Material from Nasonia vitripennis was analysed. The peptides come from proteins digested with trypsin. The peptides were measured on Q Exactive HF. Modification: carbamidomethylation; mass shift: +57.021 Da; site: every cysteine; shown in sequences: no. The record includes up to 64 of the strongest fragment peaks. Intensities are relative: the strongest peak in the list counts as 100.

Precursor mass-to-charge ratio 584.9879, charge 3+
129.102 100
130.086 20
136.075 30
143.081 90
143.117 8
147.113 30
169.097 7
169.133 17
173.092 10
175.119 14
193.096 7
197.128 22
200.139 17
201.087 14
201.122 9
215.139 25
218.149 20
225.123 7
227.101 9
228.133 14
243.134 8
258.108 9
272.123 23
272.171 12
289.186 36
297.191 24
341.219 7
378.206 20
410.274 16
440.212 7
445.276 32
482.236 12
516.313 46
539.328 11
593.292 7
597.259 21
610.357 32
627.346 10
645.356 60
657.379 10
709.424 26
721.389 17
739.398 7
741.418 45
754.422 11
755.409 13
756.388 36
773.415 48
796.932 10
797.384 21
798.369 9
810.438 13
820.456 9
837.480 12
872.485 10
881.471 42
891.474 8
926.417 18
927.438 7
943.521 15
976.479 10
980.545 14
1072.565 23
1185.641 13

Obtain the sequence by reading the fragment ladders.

Precursor: m/z 584.9879; charge: 3+; neutral mass: 1751.942 Da.

y-ion ladder, read starting at the C-terminus, from H2O plus a proton (19.018):
y1 147.113: +128.095 = K
y2 218.149: +71.036 = A
y3 289.186: +71.037 = A
y? 445.276: +156.090 = maybe R, or G + V; order not shown
y? 516.313: +71.037 = A
y? 645.356: +129.043 = E
y? 773.415: +128.059 = Q
y? 872.485: +99.070 = V
y? 943.521: +71.036 = A
y? 1072.565: +129.044 = E
y? 1185.641: +113.076 = L/I
Taking the last y ion from MH+ leaves 567.31 = residues left unassigned

b series, N-terminal residue first, counted from a proton (1.007):
b2 143.081: +142.074 = perhaps A + A
b3 272.123: +129.042 = E
b5 440.212: +168.089 = maybe A + P; order not shown
b? 810.438: +370.226 = residues left unassigned
b? 881.471: +71.033 = A
b? 980.545: +99.074 = V

From b 440.212, y 1185.641 and the neutral mass: 128.10 = K

These steps get as far as [gap 142.074]E[gap 168.089]KLEAVQEA[gap 156.090]AAK, leaving the gaps open. L stands for leucine or isoleucine, which have the same mass.

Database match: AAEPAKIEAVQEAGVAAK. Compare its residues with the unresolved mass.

142.074 = AA (calculated 142.074)
168.089 = PA (calculated 168.090)
156.090 = GV (calculated 156.090)
The whole peptide comes to 1751.942 Da, against 1751.942 measured.

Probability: 99%
Annotated peaks:
147.113 → y1
218.149 → y2
289.186 → y3
445.276 → y5
516.313 → y6
645.356 → y7
773.415 → y8
872.485 → y9
943.521 → y10
1072.565 → y11
1185.641 → y12
657.379 → y13^2+
741.418 → y15^2+
143.081 → b2
272.123 → b3
440.212 → b5
810.438 → b8
881.471 → b9
980.545 → b10
129.102 → y1-18
130.086 → y1-17
200.139 → y2-18
201.122 → y2-17
627.346 → y7-18
755.409 → y8-18
756.388 → y8-17
378.206 → y8-18^2+
796.932 → y16-18^2+
169.097 → internal-PA
173.092 → internal-AE-28
201.087 → internal-AE
215.139 → internal-IE-28
225.123 → internal-IE-18
227.101 → internal-EP
228.133 → internal-VQ
243.134 → internal-IE
258.108 → internal-QE
297.191 → internal-PAK
410.274 → internal-PAKI
610.357 → internal-PAKIEA